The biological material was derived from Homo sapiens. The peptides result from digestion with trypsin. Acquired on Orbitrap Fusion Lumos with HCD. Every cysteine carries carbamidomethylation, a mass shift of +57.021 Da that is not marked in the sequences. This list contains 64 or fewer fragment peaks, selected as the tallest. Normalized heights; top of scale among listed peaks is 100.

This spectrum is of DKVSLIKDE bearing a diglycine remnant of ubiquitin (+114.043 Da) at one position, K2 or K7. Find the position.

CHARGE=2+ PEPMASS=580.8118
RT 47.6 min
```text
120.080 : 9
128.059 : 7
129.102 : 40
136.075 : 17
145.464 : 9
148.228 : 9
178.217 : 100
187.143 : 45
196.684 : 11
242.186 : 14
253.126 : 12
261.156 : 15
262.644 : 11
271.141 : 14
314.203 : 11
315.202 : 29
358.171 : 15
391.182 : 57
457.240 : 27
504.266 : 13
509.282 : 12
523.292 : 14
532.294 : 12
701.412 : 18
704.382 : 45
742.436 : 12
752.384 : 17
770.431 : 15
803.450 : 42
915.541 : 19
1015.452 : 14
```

K2 is the modified position, so the peptide reads DK[+114.0429]VSLIKDE. The ion evidence from y3 at 391.182, y6 at 704.382 and y7 at 803.450 matches a modified K2 and not a modification on K7.

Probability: 99%
Explained peaks: 358.171 = b2 | 391.182 = y3 | 457.240 = b3 | 504.266 = y4 | 523.292 = y8^2+ | 704.382 = y6 | 803.450 = y7